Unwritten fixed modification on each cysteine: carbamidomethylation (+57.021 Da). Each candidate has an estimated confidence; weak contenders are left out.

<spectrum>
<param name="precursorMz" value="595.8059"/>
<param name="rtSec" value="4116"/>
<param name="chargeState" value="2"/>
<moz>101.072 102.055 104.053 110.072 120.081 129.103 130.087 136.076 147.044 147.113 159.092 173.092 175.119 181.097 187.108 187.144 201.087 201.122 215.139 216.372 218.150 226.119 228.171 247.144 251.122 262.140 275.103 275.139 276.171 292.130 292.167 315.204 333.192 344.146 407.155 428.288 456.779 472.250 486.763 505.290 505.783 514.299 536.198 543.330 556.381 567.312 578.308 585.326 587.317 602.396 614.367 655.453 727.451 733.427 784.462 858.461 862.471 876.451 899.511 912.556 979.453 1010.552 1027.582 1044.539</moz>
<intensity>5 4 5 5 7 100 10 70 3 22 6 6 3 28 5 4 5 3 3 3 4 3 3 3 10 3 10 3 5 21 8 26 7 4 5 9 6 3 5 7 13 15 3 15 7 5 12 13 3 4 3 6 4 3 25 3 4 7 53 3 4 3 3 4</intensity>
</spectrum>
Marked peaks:
- 147.113: y1
- 733.427: y7
- 862.471: y8
- 201.087: b2
- 129.103: y1-H2O
- 130.087: y1-NH3
- 486.763: y9-H2O++
- 173.092: a2
- 101.072: imm. Q
- 102.055: imm. E
- 104.053: imm. M
ID: AEQEMSLAALK (90%)
Chemical formula: C50H87N13O18S
Calculated mass: 1189.6013 Da
Precursor mass error: -3.4 ppm
Intensity explained: 26%
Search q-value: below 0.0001
Protein's organism: Mus musculus
Observed mass: 1189.597 Da
Residues the ladder does not order: A1-E2, M5-L10

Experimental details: The biological source of the sample is Mus musculus. Conditions of this sample: genotype: wild type; health: healthy. The protein sample was treated with trypsin for digestion. Setup: Q Exactive HF-X, HCD.